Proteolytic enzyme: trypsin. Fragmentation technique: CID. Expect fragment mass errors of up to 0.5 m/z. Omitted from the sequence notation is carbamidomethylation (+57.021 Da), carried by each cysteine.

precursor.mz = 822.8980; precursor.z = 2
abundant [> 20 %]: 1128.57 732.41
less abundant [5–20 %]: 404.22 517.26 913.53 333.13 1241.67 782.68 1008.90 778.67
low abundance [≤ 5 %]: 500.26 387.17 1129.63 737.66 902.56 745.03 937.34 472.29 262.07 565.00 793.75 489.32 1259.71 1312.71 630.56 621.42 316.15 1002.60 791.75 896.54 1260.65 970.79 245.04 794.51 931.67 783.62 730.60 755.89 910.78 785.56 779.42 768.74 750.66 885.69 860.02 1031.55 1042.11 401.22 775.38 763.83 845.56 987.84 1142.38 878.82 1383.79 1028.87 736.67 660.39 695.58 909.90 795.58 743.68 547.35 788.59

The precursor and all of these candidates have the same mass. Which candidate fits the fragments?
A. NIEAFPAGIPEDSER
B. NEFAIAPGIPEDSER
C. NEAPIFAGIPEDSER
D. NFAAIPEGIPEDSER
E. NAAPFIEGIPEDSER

D fits best. Matched b and y ions by option: 5 for A, 6 for B, 5 for C, 16 for D and 7 for E.

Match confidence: 0.99
Fragment assignments: 732.41 y6 | 902.56 y8 | 1128.57 y10 | 565.00 y10++ | 1241.67 y11 | 621.42 y11++ | 1312.71 y12 | 262.07 b2 | 333.13 b3 | 404.22 b4 | 517.26 b5 | 913.53 b9 | 245.04 b2-NH3 | 316.15 b3-NH3 | 387.17 b4-NH3 | 500.26 b5-NH3 | 896.54 b9-NH3 | 1129.63 y10 iso1